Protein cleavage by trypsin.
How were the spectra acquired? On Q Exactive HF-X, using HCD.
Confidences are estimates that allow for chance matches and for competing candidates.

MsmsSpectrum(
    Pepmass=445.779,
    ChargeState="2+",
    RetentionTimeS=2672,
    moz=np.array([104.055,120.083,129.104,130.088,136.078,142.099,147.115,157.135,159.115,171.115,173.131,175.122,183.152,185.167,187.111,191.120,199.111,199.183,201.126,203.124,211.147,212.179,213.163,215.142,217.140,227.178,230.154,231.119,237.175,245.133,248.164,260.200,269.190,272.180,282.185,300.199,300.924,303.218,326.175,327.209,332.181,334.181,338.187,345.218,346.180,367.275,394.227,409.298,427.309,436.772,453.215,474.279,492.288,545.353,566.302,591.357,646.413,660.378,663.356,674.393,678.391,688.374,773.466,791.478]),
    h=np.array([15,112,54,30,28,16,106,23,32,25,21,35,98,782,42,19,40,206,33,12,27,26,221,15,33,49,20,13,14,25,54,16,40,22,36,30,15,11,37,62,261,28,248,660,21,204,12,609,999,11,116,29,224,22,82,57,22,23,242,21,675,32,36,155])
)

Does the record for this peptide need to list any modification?
No, none to report.

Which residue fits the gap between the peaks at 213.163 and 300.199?
The residue mass of serine (S) is 87.032, which matches the gap of 87.036.

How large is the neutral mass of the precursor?
It is 889.543 Da, since (m/z − 1.00728) × 2 gives that value.

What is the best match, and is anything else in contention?
VLSVFPTK (confidence 0.99)

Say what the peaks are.
immonium F (120.083), y_1-H2O (129.104), y_1-NH3 (130.088), y_1 (147.115), int(SV-CO) (159.115), int(PT-CO) (171.115), int(LS-CO) (173.131), a_2 (185.167), int(SV) (187.111), int(PT) (199.111), int(LS) (201.126), b_2 (213.163), y_2-H2O (230.154), int(FP) (245.133), y_2 (248.164), b_3-H2O (282.185), b_3 (300.199), y_3-H2O (327.209), int(SVF) (334.181), y_3 (345.218), int(FPT) (346.180), precursor-H2O^2 (436.772), y_4-H2O (474.279), y_4 (492.288), y_5 (591.357), y_6-H2O (660.378), y_6 (678.391), y_7-H2O (773.466), y_7 (791.478)

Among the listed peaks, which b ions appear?
b2 and b3.

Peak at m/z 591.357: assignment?
The peak at m/z 591.357 belongs to y_5, i.e. the last 5 residues (VFPTK), charge 1+.

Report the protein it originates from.
PTS N-acetylglucosamine transporter subunit IIABC (CKN69_05690, A0A5E9H5C4, Carnobacterium divergens), residues 66 to 73.

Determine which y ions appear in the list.
y1, y2, y3, y4, y5, y6 and y7.